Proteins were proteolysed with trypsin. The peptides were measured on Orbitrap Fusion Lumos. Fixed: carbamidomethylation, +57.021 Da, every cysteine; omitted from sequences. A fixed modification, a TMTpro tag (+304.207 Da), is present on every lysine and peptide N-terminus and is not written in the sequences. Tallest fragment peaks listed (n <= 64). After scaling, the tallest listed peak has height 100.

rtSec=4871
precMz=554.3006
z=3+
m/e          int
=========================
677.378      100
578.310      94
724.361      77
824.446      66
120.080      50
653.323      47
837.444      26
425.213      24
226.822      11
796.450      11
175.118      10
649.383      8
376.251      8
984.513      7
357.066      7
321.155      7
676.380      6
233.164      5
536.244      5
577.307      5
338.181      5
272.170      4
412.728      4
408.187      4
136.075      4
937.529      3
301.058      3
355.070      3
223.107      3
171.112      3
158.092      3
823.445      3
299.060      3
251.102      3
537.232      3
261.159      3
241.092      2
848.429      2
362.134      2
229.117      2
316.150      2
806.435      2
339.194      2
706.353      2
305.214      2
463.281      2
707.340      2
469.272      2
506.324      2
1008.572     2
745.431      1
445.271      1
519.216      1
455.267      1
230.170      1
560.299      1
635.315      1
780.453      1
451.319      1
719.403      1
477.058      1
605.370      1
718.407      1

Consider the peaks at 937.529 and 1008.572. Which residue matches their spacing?
The separation is 71.043, consistent with alanine (A) at residue mass 71.037.

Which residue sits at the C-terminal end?
R, that is, arginine.

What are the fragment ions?
  120.080 immonium F
  136.075 immonium Y
  158.092 y1-17
  171.112 AV internal
  175.118 y1
  223.107 SY-28 internal
  229.117 VE internal
  233.164 FL-28 internal
  251.102 SY internal
  261.159 FL internal
  305.214 intact tag
  316.150 VES internal
  321.155 y2-17
  338.181 y2
  376.251 b1
  408.187 y3-17
  425.213 y3
  445.271 b2-18
  463.281 b2
  536.244 y4-18
  537.232 y4-17
  560.299 b3-18
  578.310 b3
  635.315 y5-18
  649.383 a4
  653.323 y5
  677.378 b4
  706.353 y6-18
  707.340 y6-17
  724.361 y6
  796.450 a5
  806.435 b5-18
  824.446 b5
  837.444 y7
  937.529 b6
  984.513 y8
  1008.572 b7

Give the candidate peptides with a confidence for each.
1. ASDVFLAVESYR	99%

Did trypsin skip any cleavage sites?
Missed sites: 0.

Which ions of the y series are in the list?
y1, y2, y3, y5, y6, y7 and y8.

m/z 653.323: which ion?
m/z 653.323 is assigned as y5, that is, the last 5 residues (VESYR), charge 1+.

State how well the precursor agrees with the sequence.
Against the calculated m/z of 554.3004, the error is +0.4 ppm.